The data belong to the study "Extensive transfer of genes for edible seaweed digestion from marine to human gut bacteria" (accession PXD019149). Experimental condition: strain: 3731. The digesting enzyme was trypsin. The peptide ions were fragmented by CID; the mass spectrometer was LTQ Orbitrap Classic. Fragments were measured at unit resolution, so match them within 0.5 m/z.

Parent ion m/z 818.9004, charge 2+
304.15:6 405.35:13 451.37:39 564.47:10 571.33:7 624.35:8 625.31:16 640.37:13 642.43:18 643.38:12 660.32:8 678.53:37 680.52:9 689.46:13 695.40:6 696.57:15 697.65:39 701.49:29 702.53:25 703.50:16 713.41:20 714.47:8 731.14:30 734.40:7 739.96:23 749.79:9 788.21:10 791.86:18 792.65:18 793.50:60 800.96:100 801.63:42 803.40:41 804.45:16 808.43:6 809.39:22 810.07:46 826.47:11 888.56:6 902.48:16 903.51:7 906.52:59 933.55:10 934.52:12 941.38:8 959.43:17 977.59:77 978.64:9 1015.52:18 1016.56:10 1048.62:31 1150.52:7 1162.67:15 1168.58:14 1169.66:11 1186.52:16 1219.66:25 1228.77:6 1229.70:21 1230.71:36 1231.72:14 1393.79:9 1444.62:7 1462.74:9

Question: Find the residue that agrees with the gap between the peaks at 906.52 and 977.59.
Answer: The difference is 71.07, which corresponds to alanine (A), residue mass 71.04.

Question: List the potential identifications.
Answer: GTTGTGNAALDNIFER
Est. probability: 99%

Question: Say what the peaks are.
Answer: [(977.59, "y8"), (793.50, "y6"), (906.52, "y7"), (810.07, "prec-H2O^2"), (451.37, "y3"), (678.53, "y5"), (1048.62, "y9"), (731.14, "y14-H2O^2 or b9"), (1219.66, "y11"), (739.96, "y14^2"), (713.41, "b9-H2O"), (642.43, "b8-H2O"), (959.43, "b11"), (1186.52, "b13"), (1162.67, "y10"), (1168.58, "b13-H2O"), (689.46, "y13^2"), (1169.66, "b13-H2O isotope"), (826.47, "b10-H2O"), (564.47, "y4"), (680.52, "y13-H2O^2"), (1462.74, "b15"), (978.64, "y8 isotope"), (941.38, "b11-H2O"), (571.33, "b7-H2O"), (1444.62, "b15-H2O"), (304.15, "y2"), (888.56, "y7-H2O")]

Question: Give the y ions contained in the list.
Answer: y2, y3, y4, y5, y6, y7, y8, y9, y10, y11, y13 and y14.

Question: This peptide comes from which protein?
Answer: Nitroreductase family protein (GAN59_12290, A0A6I0S813), residues 28 to 43; number of other genes with the same peptide: 2.